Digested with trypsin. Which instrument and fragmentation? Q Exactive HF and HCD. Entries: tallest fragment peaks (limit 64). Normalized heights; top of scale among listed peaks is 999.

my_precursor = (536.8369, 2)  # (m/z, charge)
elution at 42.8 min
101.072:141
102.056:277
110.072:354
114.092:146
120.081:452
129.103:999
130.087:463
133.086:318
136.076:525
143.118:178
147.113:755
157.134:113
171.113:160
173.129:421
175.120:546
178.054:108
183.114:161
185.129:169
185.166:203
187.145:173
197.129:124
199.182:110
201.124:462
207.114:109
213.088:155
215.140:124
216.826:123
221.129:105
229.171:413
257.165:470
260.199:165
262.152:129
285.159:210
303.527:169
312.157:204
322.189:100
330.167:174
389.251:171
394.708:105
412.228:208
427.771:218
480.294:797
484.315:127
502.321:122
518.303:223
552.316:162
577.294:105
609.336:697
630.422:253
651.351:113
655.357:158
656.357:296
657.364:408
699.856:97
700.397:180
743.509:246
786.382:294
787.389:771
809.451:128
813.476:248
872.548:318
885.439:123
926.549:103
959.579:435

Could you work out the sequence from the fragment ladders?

Precursor (2+) at m/z 536.8369: neutral mass 1071.659 Da.

The y ladder begins at 19.018 (water plus a proton) and is read from the C-terminus:
y1 147.113: +128.095 = K
y2 260.199: +113.086 = L/I
y4 502.321: +242.122 = possibly E + L/I, or K + N (order not shown)
y5 630.422: +128.101 = K
y6 743.509: +113.087 = L/I
y7 872.548: +129.039 = E
y8 959.579: +87.031 = S
MH+ - last y ion: 113.09 = L/I

The b-ion series, read from the N-terminus, with a start of 1.007 (one proton):
b2 201.124: +200.117 = possibly L/I + S, or T + V (order not shown)
b3 330.167: +129.043 = E
b ion 700.397: +370.230 = a gap, not read here
b ion 813.476: +113.079 = L/I
b ion 926.549: +113.073 = L/I
How far from the last b ion to MH+ minus water? 128.11 = K

Given the precursor mass, the b ion at 700.397 and the y ion at 502.321 break bonds that are 129.04 apart: E

Spectrum assigned to LSEIKELIK (calc. 1071.654 Da). The mass differences alone cannot distinguish L from I.

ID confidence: 99%
Explained peaks: 147.113: y1, 260.199: y2, 502.321: y4, 630.422: y5, 743.509: y6, 872.548: y7, 959.579: y8, 480.294: y8 2+, 201.124: b2, 330.167: b3, 700.397: b6, 813.476: b7, 926.549: b8, 129.103: y1-H2O, 130.087: y1-NH3, 484.315: y4-H2O, 427.771: y7-H2O 2+, 183.114: b2-H2O, 312.157: b3-H2O, 173.129: a2, 102.056: immonium E